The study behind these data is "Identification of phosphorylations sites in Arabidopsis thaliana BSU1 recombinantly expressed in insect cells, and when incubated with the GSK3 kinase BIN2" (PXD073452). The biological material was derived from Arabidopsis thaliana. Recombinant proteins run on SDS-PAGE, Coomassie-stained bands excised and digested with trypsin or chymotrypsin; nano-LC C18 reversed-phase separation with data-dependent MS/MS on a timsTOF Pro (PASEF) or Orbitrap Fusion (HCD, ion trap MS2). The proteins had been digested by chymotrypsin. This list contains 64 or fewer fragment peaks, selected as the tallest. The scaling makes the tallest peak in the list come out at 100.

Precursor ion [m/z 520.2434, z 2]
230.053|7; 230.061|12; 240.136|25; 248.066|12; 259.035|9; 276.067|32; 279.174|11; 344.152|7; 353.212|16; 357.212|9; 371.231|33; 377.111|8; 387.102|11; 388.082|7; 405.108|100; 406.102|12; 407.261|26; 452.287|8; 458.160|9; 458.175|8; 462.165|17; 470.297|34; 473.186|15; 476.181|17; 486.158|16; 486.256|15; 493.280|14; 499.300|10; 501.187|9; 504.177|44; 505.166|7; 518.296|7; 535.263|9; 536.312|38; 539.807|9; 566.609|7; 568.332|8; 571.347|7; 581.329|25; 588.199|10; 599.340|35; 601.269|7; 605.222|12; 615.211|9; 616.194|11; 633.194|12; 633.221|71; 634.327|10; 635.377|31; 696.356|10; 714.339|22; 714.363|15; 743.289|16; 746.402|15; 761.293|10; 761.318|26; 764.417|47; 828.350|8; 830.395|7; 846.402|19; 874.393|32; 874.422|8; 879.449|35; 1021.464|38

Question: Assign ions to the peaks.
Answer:
a2 248.066
b2 276.067
y2 279.174
internal-VEK 357.212
internal-EKI 371.231
a3 377.111
b3-H2O 387.102
b3 405.108
y3 407.261
internal-VEKI 470.297
internal-DEVE 473.186
a4 476.181
b4-H2O 486.158
internal-EVEK 486.256
b4 504.177
y4-H2O 518.296
y4 536.312
a5 605.222
b5-H2O 615.211
b5 633.221
y5 635.377
y6-H2O 746.402
b6 761.318
y6 764.417
a7 846.402
b7 874.393
y7 879.449

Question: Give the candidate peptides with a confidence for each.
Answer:
1. C(cam)DEVEKIF (confident)

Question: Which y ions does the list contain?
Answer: y2, y3, y4, y5, y6 and y7.

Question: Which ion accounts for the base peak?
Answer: Peak m/z 405.108 -> b3: the first 3 residues (CDE), charge 1+.